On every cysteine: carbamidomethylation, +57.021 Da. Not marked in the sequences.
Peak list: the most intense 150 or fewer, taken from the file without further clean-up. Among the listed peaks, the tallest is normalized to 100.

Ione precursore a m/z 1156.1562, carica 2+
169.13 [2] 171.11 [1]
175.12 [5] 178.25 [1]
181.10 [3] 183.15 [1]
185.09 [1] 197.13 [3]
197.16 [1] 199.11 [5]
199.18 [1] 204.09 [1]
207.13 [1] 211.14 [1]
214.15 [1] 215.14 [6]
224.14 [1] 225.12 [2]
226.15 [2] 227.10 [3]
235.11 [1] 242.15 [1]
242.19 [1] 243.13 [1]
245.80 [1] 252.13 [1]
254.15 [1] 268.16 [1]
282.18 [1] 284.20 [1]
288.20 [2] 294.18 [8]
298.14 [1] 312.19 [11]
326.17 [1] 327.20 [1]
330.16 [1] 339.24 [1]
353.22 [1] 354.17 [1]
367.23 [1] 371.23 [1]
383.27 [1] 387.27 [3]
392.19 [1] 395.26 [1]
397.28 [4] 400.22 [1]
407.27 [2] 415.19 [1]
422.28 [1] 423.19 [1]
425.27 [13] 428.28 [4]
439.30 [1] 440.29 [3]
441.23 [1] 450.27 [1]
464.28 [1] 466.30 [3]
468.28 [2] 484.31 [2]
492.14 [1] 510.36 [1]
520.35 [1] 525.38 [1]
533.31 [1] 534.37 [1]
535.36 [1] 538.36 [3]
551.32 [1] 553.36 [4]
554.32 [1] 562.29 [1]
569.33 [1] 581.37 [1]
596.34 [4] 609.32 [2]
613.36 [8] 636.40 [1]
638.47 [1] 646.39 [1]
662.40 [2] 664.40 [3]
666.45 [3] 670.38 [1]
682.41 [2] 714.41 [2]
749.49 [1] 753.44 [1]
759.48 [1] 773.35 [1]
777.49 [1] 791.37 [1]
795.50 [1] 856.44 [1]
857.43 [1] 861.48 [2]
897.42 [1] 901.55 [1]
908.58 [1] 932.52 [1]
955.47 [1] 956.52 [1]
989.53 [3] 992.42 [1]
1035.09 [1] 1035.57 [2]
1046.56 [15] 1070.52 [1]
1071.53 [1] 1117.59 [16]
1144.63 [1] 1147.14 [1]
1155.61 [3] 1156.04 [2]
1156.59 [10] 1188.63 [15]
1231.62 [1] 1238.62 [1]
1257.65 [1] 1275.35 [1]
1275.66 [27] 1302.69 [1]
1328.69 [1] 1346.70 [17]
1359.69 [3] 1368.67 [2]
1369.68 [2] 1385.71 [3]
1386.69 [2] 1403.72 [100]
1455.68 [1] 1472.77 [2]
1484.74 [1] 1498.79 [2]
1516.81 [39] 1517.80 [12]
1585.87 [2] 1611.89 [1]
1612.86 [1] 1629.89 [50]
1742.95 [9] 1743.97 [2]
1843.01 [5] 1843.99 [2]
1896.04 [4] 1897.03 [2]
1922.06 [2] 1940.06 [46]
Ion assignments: nothing assigned
Leading candidate: no peptide assigned
Measured neutral mass: 2310.298 Da

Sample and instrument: The sample: organism: Cuerna striata; material: spermatostyles (pooled from several males); extract: SDS-PAGE gel slice, in-gel tryptic digest; fraction: gel slice 2. The enzyme used for digestion was trypsin. Acquisition instrument: Orbitrap Fusion Lumos.